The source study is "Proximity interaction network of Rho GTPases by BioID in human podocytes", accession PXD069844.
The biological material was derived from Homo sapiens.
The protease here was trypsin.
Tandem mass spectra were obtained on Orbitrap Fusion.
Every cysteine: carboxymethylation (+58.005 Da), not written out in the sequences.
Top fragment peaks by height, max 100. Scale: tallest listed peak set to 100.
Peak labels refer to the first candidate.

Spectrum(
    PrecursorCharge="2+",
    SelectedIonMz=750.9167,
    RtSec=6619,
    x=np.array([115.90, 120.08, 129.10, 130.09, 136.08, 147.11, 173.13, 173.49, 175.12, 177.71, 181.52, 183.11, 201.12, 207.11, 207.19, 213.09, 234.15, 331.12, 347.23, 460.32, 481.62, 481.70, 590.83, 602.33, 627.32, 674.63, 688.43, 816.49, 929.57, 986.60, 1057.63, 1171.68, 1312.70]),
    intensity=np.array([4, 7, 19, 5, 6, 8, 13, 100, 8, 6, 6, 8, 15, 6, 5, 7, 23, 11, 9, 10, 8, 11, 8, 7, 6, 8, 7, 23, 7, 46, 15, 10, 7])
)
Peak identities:
129.10  y1-18
130.09  y1-17
147.11  y1
173.13  a2
183.11  b2-18
201.12  b2
234.15  y2
331.12  internal SEN
347.23  y3
460.32  y4
688.43  y6
816.49  y7
929.57  y8
986.60  y9
1057.63  y10
1171.68  y11
Likeliest peptide: LSENAGIQS(+27.99)LLLSK
Confidence: 0.85
Modifications: formylation on S9
Monoisotopic mass: 1499.8195 Da
Precursor mass error: -0.5 ppm
Intensity explained: 52%
Bond coverage: 11 of 13
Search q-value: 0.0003
Protein: Ankycorbin (RAI14, Q9P0K7)
Location: 227-240
Measured neutral mass: 1499.819 Da